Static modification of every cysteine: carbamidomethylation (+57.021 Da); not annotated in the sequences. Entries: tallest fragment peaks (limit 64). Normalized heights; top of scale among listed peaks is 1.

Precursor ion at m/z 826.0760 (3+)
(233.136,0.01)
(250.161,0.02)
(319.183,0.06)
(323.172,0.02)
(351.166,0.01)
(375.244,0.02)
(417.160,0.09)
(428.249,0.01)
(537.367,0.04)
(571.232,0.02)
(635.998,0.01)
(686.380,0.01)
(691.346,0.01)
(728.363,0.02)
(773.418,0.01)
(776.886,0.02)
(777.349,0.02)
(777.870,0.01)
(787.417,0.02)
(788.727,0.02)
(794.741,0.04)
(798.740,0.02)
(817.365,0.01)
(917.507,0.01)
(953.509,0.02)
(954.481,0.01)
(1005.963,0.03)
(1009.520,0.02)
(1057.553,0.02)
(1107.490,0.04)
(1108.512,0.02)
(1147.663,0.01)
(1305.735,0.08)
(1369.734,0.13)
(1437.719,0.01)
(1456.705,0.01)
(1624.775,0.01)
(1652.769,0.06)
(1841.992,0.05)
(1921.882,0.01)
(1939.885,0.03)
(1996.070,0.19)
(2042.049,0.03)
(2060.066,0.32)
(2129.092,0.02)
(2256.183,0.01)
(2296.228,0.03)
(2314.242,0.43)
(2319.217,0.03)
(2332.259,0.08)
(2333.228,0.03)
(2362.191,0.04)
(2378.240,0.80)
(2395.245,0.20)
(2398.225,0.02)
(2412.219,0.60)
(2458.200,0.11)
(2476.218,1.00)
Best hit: SR(+6.02)S(+79.97)PGPPQVDGTPTM(+15.99)SLER(+6.02)PPR(+6.02)
Chance of being right: 90%
Modified residues: a heavy SILAC label on R2, phosphorylation on S3, oxidation on M15, a heavy SILAC label on R19 and a heavy SILAC label on R22
Formula: C81[13C]18H165N32O37PS
Monoisotopic mass: 2475.2076 Da
Intensity explained: 43%
Backbone bonds with an ion: 6 of 21
Taxon: Homo sapiens
Order not shown by the fragments: S1-R2, P4-G5, P6-D10, G11-E18, P20-R22
Explained peaks:
2476.218: prec
2060.066: y19
1996.070: y19-CH4SO
1369.734: y12
417.160: b3
1305.735: y12-CH4SO
319.183: b3-H3PO4
1841.992: y17-CH4SO
537.367: y4
1107.490: b10
2042.049: y19-H2O
571.232: b5
375.244: y3
1009.520: b10-H3PO4
2129.092: y20-H3PO4
250.161: b2
953.509: y17²⁺
233.136: b2-NH3
1147.663: y10-CH4SO

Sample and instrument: Source species: Homo sapiens. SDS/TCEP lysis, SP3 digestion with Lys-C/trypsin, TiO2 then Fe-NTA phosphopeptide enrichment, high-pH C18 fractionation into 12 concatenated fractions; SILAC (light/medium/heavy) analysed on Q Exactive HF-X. The proteins were cleaved with trypsin. These spectra were measured on Q Exactive HF-X. The software merged each recognised isotope cluster into one peak at charge 1.